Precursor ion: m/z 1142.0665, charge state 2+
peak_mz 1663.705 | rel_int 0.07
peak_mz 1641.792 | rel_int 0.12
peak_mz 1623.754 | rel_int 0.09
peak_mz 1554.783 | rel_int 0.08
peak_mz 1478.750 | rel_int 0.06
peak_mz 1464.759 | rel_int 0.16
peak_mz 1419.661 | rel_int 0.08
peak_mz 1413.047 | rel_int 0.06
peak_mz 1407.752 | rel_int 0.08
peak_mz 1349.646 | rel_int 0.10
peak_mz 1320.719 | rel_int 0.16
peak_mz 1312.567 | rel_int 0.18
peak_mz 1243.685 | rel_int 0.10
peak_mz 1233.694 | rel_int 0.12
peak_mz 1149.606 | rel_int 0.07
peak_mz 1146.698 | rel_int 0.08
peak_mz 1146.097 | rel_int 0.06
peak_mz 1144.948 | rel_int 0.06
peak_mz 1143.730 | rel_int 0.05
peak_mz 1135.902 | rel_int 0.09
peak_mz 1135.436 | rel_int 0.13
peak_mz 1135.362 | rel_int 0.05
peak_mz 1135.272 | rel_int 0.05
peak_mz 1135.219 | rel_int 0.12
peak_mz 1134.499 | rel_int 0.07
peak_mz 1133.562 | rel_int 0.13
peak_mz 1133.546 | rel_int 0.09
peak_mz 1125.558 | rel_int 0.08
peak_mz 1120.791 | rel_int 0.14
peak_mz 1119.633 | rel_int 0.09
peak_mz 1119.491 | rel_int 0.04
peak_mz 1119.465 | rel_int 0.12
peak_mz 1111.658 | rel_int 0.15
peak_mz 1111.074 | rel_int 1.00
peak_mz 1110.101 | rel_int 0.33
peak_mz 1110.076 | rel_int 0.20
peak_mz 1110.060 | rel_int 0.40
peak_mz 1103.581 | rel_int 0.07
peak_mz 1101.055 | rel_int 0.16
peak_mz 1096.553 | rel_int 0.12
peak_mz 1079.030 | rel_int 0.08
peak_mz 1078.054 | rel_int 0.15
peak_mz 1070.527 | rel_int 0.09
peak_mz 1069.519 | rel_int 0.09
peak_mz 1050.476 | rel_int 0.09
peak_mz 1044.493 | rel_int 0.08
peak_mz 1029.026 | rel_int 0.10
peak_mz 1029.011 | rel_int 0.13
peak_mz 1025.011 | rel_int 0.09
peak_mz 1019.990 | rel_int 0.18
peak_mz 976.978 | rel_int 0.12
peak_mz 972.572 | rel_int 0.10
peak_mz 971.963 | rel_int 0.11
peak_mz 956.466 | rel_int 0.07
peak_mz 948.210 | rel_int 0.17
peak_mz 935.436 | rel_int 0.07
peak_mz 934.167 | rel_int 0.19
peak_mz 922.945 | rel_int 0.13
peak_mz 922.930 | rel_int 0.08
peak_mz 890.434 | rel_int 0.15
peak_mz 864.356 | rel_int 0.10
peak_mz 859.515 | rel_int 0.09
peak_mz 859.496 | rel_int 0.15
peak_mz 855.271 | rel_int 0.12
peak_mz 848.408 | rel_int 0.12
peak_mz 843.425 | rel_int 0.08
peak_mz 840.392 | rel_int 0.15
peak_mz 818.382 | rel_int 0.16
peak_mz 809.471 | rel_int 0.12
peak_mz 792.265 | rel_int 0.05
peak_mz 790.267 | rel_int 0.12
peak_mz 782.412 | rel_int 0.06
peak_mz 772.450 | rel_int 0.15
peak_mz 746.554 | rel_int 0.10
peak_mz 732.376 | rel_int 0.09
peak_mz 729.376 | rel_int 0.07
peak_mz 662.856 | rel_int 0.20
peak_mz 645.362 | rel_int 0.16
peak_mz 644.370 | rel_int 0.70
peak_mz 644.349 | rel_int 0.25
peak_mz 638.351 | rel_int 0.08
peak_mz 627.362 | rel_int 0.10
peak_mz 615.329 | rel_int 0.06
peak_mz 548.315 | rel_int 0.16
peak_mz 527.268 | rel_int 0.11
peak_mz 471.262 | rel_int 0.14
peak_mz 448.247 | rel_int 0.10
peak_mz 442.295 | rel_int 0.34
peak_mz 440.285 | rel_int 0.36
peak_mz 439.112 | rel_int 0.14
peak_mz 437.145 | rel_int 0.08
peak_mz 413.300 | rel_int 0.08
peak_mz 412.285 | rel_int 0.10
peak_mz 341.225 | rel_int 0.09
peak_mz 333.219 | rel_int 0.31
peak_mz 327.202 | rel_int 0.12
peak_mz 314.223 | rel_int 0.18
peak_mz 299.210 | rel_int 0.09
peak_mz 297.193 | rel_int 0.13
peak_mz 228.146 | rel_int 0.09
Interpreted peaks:
333.219  y3+
448.247  y4+
644.370  y6+
772.450  y7+
859.496  y8+
972.572  y9+
1119.633  y10+
1233.694  y11+
1320.719  y12+
1407.752  y13+
1554.783  y14+
971.963  y17++
1078.054  y19++
341.225  b4+
440.285  b5+
729.376  b7+
1050.476  b10+
1019.990  y18-NH3++
1069.519  y19-NH3++
1110.076  prec-CH4SO++
1133.562  prec-NH3++
Rank 1: GAVLVC(pam)DM(ox)SSNFLSKPVDVSK
Confidence: firm
Modifications: propionamide on C6 and oxidation on M8
Chemical formula: C98H163N25O33S2
Calculated mass: 2282.1287 Da
Matched intensity: 26%
Organism: Homo sapiens

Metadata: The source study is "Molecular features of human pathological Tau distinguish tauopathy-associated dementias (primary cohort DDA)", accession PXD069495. The sample was obtained from Homo sapiens. Sample conditions: material: cerebral cortex; clinical group: Alzheimer disease; extract: sarkosyl-insoluble fraction. The peptides result from digestion with trypsin. The experiment used timsTOF Pro as its mass spectrometer.